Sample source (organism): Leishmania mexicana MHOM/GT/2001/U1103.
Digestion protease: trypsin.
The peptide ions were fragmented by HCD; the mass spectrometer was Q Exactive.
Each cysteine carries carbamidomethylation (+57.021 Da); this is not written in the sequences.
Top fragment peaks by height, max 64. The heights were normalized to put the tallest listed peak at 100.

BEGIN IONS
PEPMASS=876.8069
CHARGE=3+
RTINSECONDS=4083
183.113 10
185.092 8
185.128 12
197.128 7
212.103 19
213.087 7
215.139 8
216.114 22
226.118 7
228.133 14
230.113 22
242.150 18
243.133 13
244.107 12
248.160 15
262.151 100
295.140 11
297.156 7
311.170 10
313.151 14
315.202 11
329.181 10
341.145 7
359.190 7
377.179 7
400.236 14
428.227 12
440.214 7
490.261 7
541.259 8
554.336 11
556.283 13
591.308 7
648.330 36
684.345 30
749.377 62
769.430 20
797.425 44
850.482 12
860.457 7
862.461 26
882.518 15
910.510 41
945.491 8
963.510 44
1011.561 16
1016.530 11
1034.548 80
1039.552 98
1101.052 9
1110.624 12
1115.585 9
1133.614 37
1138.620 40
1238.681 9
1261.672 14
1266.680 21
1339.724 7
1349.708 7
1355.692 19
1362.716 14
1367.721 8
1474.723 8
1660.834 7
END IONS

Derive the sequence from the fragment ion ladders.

The neutral mass of the precursor (m/z 876.8069, 3+) is 2627.399 Da.

y series | from C-terminus | start H2O + H+ (19.018):
y2 262.151: +243.133 = a gap (could be D + K, or R + S, in either order)
y3 377.179: +115.028 = D
y4 490.261: +113.082 = L/I
y5 591.308: +101.047 = T
y6 648.330: +57.022 = G
y7 749.377: +101.047 = T
y8 862.461: +113.084 = L/I
y9 963.510: +101.049 = T
y10 1034.548: +71.038 = A
y11 1133.614: +99.066 = V
y12 1261.672: +128.058 = Q
y13 1362.716: +101.044 = T
Step from the final y ion to the whole peptide (MH+): 1265.69 = an unresolved gap

The b ladder begins at 1.007 (a proton) and is read from the N-terminus:
b(n) 428.227: +427.220 = an unresolved gap
b(n) 556.283: +128.056 = Q
b(n) 684.345: +128.062 = Q
b(n) 797.425: +113.080 = L/I
b(n) 910.510: +113.085 = L/I
b(n) 1039.552: +129.042 = E
b(n) 1138.620: +99.068 = V
b(n) 1266.680: +128.060 = Q
b(n) 1367.721: +101.041 = T

Putting the steps together: [427.220]QQLLEVQTQVATLTGTLD[243.133]. This is not a full sequence. Leu and Ile weigh the same, so both are written L.

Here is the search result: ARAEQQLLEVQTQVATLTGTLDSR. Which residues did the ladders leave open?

ARAE accounts for the 427.220 gap (calc. 427.218).
SR accounts for the 243.133 gap (calc. 243.133).
The whole peptide comes to 2627.388 Da, against 2627.399 measured.

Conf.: almost certain
Ion assignments: int TL-H2O at 197.128, int QT-H2O at 212.103, int TL at 215.139, int VQ at 228.133, int QT at 230.113, int QL at 242.150, int LE at 243.133, y2 at 262.151, int VQT-H2O at 311.170, int VQT at 329.181, y3 at 377.179, b4 at 428.227, y4 at 490.261, b5 at 556.283, y5 at 591.308, y6 at 648.330, b6 at 684.345, y7 at 749.377, a7 at 769.430, b7 at 797.425, y8 at 862.461, a8 at 882.518, b8 at 910.510, y9-H2O at 945.491, y9 at 963.510, a9 at 1011.561, y10-H2O at 1016.530, y10 at 1034.548, b9 at 1039.552, a10 at 1110.624, y11 at 1133.614, b10 at 1138.620, a11 at 1238.681, y12 at 1261.672, b11 at 1266.680, a12 at 1339.724, b12-H2O at 1349.708, y13 at 1362.716, b12 at 1367.721